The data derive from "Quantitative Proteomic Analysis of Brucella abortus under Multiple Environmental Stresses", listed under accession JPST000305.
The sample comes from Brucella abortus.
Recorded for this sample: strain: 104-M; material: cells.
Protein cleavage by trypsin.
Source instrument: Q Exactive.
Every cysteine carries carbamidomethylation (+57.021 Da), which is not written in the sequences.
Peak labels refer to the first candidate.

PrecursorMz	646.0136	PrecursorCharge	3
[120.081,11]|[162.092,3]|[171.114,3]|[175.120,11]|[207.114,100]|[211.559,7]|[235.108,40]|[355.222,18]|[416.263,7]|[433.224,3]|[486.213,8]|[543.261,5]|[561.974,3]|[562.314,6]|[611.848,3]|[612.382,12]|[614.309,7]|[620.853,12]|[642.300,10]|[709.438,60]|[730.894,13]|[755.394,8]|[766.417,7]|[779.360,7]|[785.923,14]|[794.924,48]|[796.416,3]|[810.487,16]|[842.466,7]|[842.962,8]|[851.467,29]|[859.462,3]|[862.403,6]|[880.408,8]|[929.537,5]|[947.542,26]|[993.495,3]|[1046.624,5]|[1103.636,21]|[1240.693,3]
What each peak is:
- 120.081: Imm-F
- 171.114: IG internal
- 175.120: y1
- 207.114: a2
- 235.108: b2
- 355.222: y6++
- 416.263: y3
- 433.224: HTPP internal
- 611.848: y11-H2O++
- 612.382: y5
- 620.853: y11++
- 709.438: y6
- 730.894: y13++
- 766.417: y14++
- 785.923: y15-H2O++
- 794.924: y15++
- 810.487: y7
- 842.466: y16-H2O++
- 842.962: y16-H2O++ isotope
- 851.467: y16++
- 929.537: y8-H2O
- 947.542: y8
- 1046.624: y9
- 1103.636: y10
- 1240.693: y11
Rank 1: SFIGAGYHGVHTPPVIQR [near certain]
Modified residues: none
Elemental formula: C89H134N26O23
Mass error: +3.8 ppm
Bonds covered: 13 of 17
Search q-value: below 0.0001
Protein's organism: Brucella abortus